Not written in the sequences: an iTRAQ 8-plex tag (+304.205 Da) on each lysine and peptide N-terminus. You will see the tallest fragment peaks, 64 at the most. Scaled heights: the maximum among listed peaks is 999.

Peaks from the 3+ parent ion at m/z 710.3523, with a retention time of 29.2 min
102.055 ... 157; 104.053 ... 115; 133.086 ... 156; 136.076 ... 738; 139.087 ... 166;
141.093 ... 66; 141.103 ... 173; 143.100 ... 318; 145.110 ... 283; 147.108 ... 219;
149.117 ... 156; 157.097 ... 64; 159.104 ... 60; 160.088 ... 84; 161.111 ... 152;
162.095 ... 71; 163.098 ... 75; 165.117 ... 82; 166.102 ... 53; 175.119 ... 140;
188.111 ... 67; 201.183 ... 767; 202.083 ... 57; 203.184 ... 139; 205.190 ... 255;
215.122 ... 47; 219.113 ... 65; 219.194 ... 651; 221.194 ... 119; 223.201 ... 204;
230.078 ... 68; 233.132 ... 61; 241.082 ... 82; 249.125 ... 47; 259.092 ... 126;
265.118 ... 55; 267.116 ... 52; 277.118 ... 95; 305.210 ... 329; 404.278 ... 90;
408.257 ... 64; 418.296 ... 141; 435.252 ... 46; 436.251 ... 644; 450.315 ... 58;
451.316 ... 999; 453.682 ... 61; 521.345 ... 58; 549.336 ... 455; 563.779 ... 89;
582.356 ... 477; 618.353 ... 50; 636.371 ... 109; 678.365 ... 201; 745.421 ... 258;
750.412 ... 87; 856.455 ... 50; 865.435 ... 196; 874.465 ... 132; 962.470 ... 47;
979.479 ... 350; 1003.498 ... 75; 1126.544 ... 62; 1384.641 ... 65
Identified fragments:
  102.055 E immonium
  104.053 M immonium
  136.076 Y immonium
  202.083 int SN
  230.078 int ND
  241.082 int EE-H2O
  249.125 int FE-CO
  259.092 int EE
  277.118 int FE
  305.210 tag ion
  408.257 a1+
  436.251 b1+
  451.316 y1+
  521.345 a2+
  549.336 b2+
  582.356 y2+
  618.353 b3-H2O+
  636.371 b3+
  745.421 y3+
  750.412 b4+
  856.455 y4-H2O+
  865.435 b5+
  874.465 y4+
  979.479 b6+
  1003.498 y5+
  1126.544 b7+
  1384.641 b9+
Call: MISNDNFEEYMK
Confidence in the match: confident
Elemental formula: C79[13C]14H145N21[15N]2O29S2; Error: -3.7 ppm; Matched intensity: 52%; Cleavages seen: 11 of 11; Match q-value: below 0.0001; Residues whose order the peaks leave open: none

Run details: Sample: Acanthochromis polyacanthus. Conditions of this sample: material: whole brain; time: juvenile, 5 weeks old; extract: protein, tryptic peptides, SCX fractionated; mixed channels: control and elevated CO2 (short-term, long-term, inter-generational) for sensitive and tolerant parental phenotypes. Digestion enzyme: trypsin. Tandem mass spectra were obtained on Q Exactive HF.